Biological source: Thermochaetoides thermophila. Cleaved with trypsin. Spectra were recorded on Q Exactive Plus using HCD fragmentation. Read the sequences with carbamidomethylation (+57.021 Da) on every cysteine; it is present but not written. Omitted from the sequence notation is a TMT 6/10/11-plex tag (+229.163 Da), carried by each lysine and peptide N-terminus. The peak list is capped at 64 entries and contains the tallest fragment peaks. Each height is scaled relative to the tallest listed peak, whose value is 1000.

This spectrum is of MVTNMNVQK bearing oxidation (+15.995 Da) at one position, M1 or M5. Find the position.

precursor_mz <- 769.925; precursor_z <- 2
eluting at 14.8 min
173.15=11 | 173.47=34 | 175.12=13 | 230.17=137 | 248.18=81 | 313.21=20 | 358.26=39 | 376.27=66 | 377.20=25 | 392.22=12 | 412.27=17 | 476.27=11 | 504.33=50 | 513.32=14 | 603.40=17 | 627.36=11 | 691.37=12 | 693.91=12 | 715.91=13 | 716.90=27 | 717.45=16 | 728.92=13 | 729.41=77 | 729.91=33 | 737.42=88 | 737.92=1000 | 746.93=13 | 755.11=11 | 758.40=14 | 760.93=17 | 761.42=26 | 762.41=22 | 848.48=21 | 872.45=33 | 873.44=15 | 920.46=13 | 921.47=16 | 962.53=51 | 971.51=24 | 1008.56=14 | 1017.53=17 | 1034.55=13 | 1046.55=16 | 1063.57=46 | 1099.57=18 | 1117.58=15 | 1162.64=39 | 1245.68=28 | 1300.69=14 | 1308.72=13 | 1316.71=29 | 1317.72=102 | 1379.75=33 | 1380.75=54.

Site = M1; peptide = M(ox)VTNMNVQK. The site that agrees with y6 at 962.53, y7 at 1063.57 and y8 at 1162.64 is M1 and not M5.

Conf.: very strong
Interpreted peaks: y1 at 376.27, y2 at 504.33, y3 at 603.40, y4 at 717.45, y5 at 848.48, y6 at 962.53, y7 at 1063.57, y8 at 1162.64, b1 at 377.20, b2 at 476.27, b4 at 691.37, y1-H2O at 358.26, y7-NH3 at 1046.55, b2-CH4SO at 412.27, b3-CH4SO at 513.32, b4-CH4SO at 627.36, b5-CH4SO at 758.40, b6-CH4SO at 872.45, b7-CH4SO at 971.51, b8-CH4SO at 1099.57, precursor-CH4SO++ at 737.92, cleaved tag at 230.17